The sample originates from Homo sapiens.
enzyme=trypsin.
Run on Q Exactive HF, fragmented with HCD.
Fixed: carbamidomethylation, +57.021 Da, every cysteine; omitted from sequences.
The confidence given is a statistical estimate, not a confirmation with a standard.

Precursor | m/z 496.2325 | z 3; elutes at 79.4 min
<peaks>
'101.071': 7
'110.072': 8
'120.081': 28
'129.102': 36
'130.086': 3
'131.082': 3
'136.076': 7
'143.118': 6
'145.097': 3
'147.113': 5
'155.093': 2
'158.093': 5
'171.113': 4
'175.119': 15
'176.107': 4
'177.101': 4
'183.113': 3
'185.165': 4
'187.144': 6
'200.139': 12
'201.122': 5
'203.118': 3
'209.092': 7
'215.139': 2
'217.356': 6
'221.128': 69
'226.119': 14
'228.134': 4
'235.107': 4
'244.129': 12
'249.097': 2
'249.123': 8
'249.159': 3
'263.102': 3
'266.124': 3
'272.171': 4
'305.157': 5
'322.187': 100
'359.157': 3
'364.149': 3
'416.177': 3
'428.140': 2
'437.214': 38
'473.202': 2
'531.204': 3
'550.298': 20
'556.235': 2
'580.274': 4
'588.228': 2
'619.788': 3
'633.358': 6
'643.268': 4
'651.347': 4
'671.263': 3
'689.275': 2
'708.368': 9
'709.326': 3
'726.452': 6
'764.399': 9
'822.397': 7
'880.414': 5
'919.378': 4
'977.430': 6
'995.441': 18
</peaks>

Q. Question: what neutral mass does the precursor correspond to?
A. Multiplying (m/z − 1.00728) by 3 gives a neutral mass of 1485.676 Da.

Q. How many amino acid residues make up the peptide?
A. Residues: 13.

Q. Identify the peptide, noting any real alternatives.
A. TFDKN(+0.98)GDGTIDFR
Estimated confidence: confident, 98%

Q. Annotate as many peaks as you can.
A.
m/z 120.081: Imm-F
m/z 158.093: y1-NH3
m/z 175.119: y1
m/z 187.144: internal-TI-CO
m/z 215.139: internal-TI
m/z 221.128: a2
m/z 235.107: internal-FD-CO
m/z 244.129: internal-DK
m/z 249.123: b2
m/z 263.102: internal-FD
m/z 322.187: y2
m/z 359.157: internal-DKN(+0.98)
m/z 364.149: b3
m/z 416.177: internal-DKN(+0.98)G
m/z 437.214: y3
m/z 550.298: y4
m/z 619.788: y11 2+
m/z 651.347: y5
m/z 708.368: y6
m/z 880.414: y8
m/z 919.378: b9-H2O
m/z 977.430: y9-H2O
m/z 995.441: y9

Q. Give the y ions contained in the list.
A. y1, y2, y3, y4, y5, y6, y8, y9 and y11.

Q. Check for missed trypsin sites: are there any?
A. Missed cleavages: 1; C-terminal to K4.

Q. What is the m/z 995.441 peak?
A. Assignment for m/z 995.441: y9, i.e. the last 9 residues (NGDGTIDFR), charge 1+.

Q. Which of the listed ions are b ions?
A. b2 and b3.